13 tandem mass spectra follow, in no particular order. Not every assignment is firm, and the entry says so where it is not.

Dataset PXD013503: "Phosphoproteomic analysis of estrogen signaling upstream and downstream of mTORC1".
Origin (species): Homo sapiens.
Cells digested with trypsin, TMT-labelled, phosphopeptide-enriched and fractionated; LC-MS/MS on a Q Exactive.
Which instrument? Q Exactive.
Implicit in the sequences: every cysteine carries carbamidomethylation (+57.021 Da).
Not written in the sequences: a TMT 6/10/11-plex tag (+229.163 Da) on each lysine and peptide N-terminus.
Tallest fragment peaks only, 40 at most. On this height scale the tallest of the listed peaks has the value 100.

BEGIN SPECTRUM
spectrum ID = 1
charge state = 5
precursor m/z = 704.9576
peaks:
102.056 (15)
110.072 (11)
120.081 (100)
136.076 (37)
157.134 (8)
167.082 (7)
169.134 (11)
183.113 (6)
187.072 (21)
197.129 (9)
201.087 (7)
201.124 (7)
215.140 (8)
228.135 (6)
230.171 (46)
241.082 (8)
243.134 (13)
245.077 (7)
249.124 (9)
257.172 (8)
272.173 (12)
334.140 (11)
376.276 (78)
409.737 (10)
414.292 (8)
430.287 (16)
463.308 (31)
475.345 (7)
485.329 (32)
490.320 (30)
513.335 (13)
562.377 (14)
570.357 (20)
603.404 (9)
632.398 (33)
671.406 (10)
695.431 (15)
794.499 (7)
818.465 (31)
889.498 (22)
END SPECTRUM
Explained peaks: no assignments
Peptide call: not identified
Observed mass: 3519.752 Da

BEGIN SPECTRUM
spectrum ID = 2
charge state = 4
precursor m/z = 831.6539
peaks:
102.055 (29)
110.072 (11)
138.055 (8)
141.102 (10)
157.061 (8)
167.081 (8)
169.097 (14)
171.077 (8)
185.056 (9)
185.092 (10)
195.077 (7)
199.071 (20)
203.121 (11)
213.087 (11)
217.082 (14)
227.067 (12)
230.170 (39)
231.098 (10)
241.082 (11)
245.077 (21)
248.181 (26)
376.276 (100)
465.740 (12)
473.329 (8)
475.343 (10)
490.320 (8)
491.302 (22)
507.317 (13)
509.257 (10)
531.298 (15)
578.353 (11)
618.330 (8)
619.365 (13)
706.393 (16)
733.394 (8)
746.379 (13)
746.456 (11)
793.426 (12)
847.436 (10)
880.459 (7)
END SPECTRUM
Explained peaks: no assignments
Peptide call: unassigned
Observed mass: 3322.586 Da

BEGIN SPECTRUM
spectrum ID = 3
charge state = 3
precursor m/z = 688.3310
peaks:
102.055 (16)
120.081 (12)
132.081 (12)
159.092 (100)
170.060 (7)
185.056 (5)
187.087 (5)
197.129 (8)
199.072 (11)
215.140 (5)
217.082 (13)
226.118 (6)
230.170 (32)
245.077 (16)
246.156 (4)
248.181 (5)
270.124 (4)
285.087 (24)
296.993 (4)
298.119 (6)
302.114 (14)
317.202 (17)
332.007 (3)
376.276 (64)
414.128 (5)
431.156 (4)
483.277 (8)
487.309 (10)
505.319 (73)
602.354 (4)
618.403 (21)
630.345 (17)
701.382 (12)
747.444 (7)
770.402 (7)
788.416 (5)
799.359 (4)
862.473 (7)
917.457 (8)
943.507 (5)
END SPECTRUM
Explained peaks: y1 (376.276), y2 (505.319), y3 (618.403), y4 (747.444), y5 (862.473), b1 (317.202), b5 (799.359), y2-H2O (487.309), b3-H3PO4 (483.277), b4-H3PO4 (630.345), b5-H3PO4 (701.382), b6-H3PO4 (788.416), b7-H3PO4 (917.457), internal SE-H2O (199.072), internal SE (217.082), internal DE (245.077), internal WD (302.114), internal EWD (431.156), imm E (102.055), imm F (120.081), imm W (159.092), tag ion (230.170)
Peptide call: SPS(ph)FASEWDEIEK
Confidence: 95%
Chemical formula: C84[13C]8H138N17[15N]2O32P; Organism: Homo sapiens; Observed mass: 2061.971 Da

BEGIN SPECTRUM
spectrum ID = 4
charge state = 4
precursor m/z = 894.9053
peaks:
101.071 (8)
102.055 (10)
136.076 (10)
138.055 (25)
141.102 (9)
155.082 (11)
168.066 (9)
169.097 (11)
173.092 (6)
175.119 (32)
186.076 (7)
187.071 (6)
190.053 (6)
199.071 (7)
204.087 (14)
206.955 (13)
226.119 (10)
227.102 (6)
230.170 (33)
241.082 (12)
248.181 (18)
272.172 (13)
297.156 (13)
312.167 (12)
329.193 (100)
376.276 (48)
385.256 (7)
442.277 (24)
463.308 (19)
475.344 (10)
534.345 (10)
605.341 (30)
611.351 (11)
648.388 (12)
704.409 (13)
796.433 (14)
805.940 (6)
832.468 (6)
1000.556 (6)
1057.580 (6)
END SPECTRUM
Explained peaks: no assignments
Peptide call: unassigned
Observed mass: 3575.592 Da

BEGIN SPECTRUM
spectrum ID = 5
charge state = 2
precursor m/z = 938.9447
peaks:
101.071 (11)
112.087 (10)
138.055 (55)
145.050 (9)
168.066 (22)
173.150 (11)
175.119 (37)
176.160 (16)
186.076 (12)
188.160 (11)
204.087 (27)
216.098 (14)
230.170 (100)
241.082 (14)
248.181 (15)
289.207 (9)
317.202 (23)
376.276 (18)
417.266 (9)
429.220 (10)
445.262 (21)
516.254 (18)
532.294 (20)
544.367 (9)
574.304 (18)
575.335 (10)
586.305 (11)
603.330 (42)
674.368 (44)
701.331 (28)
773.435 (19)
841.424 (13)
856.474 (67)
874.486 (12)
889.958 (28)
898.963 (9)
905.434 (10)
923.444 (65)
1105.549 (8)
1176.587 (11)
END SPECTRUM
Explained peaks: y1 (175.119), y9 (923.444), b1 (317.202), b2 (445.262), b3 (532.294), b4 (603.330), b5 (674.368), b6 (773.435), y9-H2O (905.434), y11-H3PO4 (1105.549), y12-H3PO4 (1176.587), b4-NH3 (586.305), b7-H3PO4 (856.474), a1 (289.207), a2 (417.266), a4 (575.335), parent-H3PO4^2 (889.958), internal QS (216.098), imm Q (101.071), imm R-NH3 (112.087), tag ion (230.170)
Peptide call: SQSAAVT(ph)PSSTTSSTR
Confidence: 80%
Lower-ranked matches: something unlisted, probability 20%
Observed mass: 1875.875 Da

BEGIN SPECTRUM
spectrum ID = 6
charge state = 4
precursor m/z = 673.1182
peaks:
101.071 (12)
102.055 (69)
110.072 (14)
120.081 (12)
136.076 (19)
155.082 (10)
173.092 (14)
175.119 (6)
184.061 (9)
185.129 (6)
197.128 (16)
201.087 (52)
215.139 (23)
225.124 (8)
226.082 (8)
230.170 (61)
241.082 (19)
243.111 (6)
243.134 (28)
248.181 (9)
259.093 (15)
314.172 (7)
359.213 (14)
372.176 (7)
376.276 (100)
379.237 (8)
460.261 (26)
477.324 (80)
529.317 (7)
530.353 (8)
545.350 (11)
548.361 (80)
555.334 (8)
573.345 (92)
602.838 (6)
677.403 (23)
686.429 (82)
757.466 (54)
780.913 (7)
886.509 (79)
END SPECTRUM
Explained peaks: y1 (376.276), y2 (477.324), y3 (548.361), y4 (677.403), y11^2 (780.913), b1 (359.213), b2 (460.261), b3 (573.345), b4 (686.429), b5 (757.466), b6 (886.509), y3-H2O (530.353), b3-H2O (555.334), a3 (545.350), internal AT-H2O (155.082), internal AT (173.092), internal IA (185.129), internal TL-H2O (197.128), internal AE (201.087), internal TL (215.139), internal EI-H2O (225.124), internal EE-H2O (241.082), internal QN (243.111), internal EI (243.134), internal EE (259.093), internal IAE (314.172), internal EIE (372.176), imm Q (101.071), imm E (102.055), tag ion (230.170)
Peptide call: ETLIAEIEELDRQNQEATK isolated at M+1
Confidence: 99%
Chemical formula: C109[13C]8H196N28[15N]2O41; Organism: Homo sapiens; Observed mass: 2688.444 Da (M+1 peak)

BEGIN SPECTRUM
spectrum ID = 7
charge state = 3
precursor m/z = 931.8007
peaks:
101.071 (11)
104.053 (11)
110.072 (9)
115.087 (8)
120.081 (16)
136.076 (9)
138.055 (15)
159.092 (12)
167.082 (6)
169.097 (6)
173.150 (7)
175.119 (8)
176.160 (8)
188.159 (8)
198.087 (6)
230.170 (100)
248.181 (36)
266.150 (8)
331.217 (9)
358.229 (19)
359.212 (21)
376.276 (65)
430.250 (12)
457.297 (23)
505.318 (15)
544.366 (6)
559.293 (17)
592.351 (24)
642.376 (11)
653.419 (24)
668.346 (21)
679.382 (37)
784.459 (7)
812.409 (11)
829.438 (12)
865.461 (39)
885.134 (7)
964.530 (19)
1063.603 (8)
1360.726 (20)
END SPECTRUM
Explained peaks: y1 (376.276), y2 (505.318), y3 (592.351), y4 (679.382), y5 (865.461), y6 (964.530), y7 (1063.603), y10 (1360.726), b1 (359.212), b2 (430.250), b3 (559.293), b6 (829.438), b6-NH3 (812.409), b12-H3PO4^2 (668.346), a1 (331.217), internal PA (169.097), internal PPA (266.150), imm W (159.092), tag ion (230.170)
Peptide call: EAEGGRPPAATS(ph)PAEVVWSSEK
Confidence: 90%
Lower-ranked matches: EAEGGRPPAAT(ph)SPAEVVWSSEK, probability 5%
Positional isomers that this scan does not fully resolve.
Chemical formula: C113[13C]8H192N29[15N]2O42P; Organism: Homo sapiens; Observed mass: 2792.380 Da

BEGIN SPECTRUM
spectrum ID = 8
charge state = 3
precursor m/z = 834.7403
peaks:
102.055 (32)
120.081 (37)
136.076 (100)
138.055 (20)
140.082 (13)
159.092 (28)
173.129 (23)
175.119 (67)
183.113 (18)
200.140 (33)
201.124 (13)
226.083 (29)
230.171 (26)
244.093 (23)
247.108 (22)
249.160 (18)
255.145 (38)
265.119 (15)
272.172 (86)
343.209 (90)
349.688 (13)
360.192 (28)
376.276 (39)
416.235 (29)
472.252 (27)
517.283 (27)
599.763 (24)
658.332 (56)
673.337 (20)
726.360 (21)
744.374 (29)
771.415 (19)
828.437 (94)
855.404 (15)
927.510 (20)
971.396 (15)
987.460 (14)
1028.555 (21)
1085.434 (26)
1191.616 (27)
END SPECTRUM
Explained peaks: y1 (175.119), y2 (272.172), y3 (343.209), y4 (472.252), y5 (658.332), y6 (771.415), y7 (828.437), y8 (927.510), y9 (1028.555), y10 (1191.616), b2 (416.235), b3 (517.283), b7 (971.396), b8 (1085.434), y2-NH3 (255.145), b5-H3PO4 (673.337), b6-H3PO4 (744.374), b8-H3PO4 (987.460), internal TV-CO (173.129), internal TV-H2O (183.113), internal TV (201.124), internal EN-H2O (226.083), internal EN (244.093), internal YT-H2O (247.108), internal YT (265.119), imm E (102.055), imm Y (136.076), imm W (159.092), tag ion (230.171)
Peptide call: ADTS(ph)SAENILYTVGLWEAPR
Confidence: 55%
Lower-ranked matches: ADTSS(ph)AENILYTVGLWEAPR, probability 40%
Positional isomers that this scan does not fully resolve.
Organism: Homo sapiens; Observed mass: 2501.199 Da

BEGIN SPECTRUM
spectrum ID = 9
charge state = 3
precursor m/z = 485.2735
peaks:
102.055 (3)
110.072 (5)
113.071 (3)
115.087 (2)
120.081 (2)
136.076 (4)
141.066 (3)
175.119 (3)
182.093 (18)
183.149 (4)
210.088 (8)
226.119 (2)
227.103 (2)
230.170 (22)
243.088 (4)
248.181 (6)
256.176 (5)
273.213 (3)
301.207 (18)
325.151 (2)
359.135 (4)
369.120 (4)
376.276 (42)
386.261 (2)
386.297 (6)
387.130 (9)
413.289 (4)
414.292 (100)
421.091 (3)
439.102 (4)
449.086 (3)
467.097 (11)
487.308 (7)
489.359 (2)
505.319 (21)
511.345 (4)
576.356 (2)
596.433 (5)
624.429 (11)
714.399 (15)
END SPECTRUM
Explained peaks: y1 (376.276), y2 (505.319), y3 (576.356), b1 (301.207), b2 (414.292), b3 (511.345), b4 (624.429), y2-H2O (487.308), a1 (273.213), a2 (386.297), a4 (596.433), imm E (102.055), tag ion (230.170)
Peptide call: ALPLS(ph)SAEK
Confidence: 50%
Lower-ranked matches: ALPLSS(ph)AEK, probability 45%
Positional isomers that this scan does not fully resolve.
Organism: Homo sapiens; Observed mass: 1452.799 Da

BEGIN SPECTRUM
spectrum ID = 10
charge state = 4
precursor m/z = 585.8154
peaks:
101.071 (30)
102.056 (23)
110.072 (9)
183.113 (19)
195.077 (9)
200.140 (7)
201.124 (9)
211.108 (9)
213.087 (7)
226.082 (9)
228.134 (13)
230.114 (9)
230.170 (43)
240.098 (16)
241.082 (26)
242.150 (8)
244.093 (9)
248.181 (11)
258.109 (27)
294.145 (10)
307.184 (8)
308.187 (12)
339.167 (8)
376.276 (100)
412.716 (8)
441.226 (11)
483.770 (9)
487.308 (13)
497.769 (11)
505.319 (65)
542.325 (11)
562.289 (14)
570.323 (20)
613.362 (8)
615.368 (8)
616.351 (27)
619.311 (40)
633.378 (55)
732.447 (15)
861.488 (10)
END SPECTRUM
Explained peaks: no assignments
Peptide call: no confident match
Observed mass: 2339.232 Da

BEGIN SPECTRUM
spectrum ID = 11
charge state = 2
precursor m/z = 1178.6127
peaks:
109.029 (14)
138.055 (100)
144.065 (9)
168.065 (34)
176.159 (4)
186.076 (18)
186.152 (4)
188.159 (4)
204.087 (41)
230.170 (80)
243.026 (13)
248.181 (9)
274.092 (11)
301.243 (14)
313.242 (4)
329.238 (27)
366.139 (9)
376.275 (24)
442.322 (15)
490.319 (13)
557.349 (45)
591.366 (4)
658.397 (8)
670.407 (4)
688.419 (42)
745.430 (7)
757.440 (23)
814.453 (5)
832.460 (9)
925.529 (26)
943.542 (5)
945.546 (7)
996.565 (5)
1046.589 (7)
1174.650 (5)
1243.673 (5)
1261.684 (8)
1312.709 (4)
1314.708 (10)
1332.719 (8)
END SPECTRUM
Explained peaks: y1 (376.275), y2 (490.319), y3 (591.366), y4 (688.419), b1 (329.238), b2 (442.322), b3 (557.349), b4 (658.397), b5 (745.430), b6 (832.460), b7 (945.546), b8 (1046.589), b9 (1174.650), b10 (1261.684), b11 (1332.719), y4-H2O (670.407), y5-H3PO4 (757.440), y7-H3PO4 (925.529), y8-H3PO4 (996.565), y11-H3PO4 (1312.709), b6-H2O (814.453), b10-H2O (1243.673), b11-H2O (1314.708), a1 (301.243), tag ion (230.170)
Peptide call: VLDTSSLTQSAPAS(ph)PTNK isolated at M+1
Confidence: 99%
Chemical formula: C92[13C]8H170N23[15N]2O37P; Organism: Homo sapiens; Observed mass: 2355.211 Da (M+1 peak)

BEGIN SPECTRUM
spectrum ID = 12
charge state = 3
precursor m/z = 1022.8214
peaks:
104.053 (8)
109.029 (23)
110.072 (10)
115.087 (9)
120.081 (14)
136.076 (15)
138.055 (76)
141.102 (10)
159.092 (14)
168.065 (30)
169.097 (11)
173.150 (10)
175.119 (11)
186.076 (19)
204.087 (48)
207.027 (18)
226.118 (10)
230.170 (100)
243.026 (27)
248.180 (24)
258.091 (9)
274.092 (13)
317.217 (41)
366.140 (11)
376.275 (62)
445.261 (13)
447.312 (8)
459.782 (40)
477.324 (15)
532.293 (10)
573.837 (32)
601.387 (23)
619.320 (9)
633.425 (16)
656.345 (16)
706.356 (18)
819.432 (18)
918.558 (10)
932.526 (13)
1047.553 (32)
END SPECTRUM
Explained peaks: y1 (376.275), y2 (477.324), y3 (633.425), y3^2 (317.217), y6 (918.558), y6^2 (459.782), y8^2 (573.837), b2 (445.261), b3 (532.293), b4 (619.320), b5 (706.356), b7 (932.526), b8 (1047.553), imm M (104.053), tag ion (230.170)
Peptide call: SQSSSLLDMGNMSAS(ph)DLDVADRTK
Confidence: 50%
Lower-ranked matches: SQSSSLLDMGNMS(ph)ASDLDVADRTK, probability 50%
Positional isomers that this scan does not fully resolve.
Organism: Homo sapiens; Observed mass: 3065.442 Da

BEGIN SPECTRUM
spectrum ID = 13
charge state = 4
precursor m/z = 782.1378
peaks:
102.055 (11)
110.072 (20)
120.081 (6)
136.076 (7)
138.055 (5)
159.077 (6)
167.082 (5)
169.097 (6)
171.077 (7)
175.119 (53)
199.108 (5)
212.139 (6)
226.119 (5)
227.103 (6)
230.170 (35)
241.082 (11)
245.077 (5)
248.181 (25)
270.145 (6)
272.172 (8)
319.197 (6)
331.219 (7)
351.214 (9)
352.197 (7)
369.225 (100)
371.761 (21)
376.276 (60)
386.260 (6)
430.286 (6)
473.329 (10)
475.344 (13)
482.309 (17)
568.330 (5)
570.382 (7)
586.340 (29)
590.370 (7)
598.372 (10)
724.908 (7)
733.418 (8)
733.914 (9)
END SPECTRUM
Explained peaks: no assignments
Peptide call: unassigned
Observed mass: 3124.522 Da